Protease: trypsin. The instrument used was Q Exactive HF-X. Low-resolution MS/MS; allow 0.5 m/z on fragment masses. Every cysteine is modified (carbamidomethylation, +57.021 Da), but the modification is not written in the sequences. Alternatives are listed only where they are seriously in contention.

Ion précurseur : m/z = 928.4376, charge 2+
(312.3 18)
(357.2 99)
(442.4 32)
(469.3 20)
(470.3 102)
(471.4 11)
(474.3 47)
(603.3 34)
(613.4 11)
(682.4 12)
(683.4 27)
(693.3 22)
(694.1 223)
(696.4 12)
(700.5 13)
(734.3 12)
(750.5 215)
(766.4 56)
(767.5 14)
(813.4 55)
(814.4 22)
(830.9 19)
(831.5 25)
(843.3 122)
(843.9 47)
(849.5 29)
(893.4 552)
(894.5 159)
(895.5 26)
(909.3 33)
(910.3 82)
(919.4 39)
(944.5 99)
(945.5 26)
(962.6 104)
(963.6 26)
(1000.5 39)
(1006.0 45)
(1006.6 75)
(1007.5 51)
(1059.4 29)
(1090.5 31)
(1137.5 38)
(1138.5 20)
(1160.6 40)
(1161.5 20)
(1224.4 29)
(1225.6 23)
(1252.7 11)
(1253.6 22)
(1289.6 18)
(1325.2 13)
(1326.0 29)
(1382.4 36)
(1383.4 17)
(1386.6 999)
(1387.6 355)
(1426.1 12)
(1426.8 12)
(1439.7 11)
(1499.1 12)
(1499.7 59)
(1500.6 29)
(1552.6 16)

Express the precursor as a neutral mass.
It comes to 1854.861 Da, via (m/z − 1.00728) × 2.

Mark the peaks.
474.3 (y(4)+) | 603.3 (y(5)+) | 766.4 (y(6)+) | 1000.5 (y(8)+) | 1160.6 (y(9)+) | 1386.6 (y(11)+) | 694.1 (y(11)++) | 1499.7 (y(12)+) | 750.5 (y(12)++) | 843.3 (y(13)++) | 357.2 (b(3)+) | 470.3 (b(4)+) | 1090.5 (b(9)+) | 1253.6 (b(10)+) | 1439.7 (b(12)+) | 442.4 (a(4)+) | 919.4 (prec-H2O++) | 471.4 (b(4)+ 13C) | 767.5 (y(6)+ 13C) | 1161.5 (y(9)+ 13C) | 1387.6 (y(11)+ 13C) | 1500.6 (y(12)+ 13C)

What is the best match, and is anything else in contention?
GIWLPECAYYEGLER
Probability: 99%

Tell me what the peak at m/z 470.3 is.
The signal at m/z 470.3 is annotated b(4)+: the first 4 residues (GIWL), charge 1+.

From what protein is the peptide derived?
Glycoside hydrolase family 57 protein (L3556_15500, A0ABT6F3C7, Candidatus Synechococcus), residues 184 to 198.